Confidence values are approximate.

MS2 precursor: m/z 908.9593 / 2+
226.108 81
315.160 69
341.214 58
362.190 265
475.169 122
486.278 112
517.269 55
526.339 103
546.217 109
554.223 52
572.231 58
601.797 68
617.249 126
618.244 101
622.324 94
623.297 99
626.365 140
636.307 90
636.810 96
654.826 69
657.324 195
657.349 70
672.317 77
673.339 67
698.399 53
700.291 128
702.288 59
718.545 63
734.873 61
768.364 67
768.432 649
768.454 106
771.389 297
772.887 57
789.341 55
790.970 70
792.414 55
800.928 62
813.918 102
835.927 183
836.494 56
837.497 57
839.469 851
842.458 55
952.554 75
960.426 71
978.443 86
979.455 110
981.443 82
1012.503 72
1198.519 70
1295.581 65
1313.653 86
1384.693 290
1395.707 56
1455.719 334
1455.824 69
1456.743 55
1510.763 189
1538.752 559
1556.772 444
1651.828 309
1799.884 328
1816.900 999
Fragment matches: 1816.900 = parent, 839.469 = b8, 768.432 = b7, 1538.752 = b15-H2O, 1556.772 = b15, 1455.719 = b14, 1651.828 = b16-H2O, 1384.693 = b13, 362.190 = y3, 657.324 = b12++, 626.365 = b5, 546.217 = internal PDFDA, 978.443 = y9, 1313.653 = b12, 960.426 = y9-H2O, 517.269 = b10-H2O++
First choice: LRDQLAAAPDFDAATLE
Probability: 0.90
Monoisotopic mass: 1815.9003 Da | Mass error: +2.1 ppm | Share of listed intensity explained: 55% | Bond coverage: 7 of 16 | From protein: Glutamate--tRNA ligase (gltX, Q9A721) | Taxon: Caulobacter vibrioides | Neutral mass: 1815.904 Da | Order not fixed by the main ion series: L1-L5, P9-D12, L16-E17

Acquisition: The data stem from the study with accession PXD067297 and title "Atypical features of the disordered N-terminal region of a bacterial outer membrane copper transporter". Species: Caulobacter vibrioides NA1000. Digestion enzyme: trypsin. Data were collected on timsTOF Pro.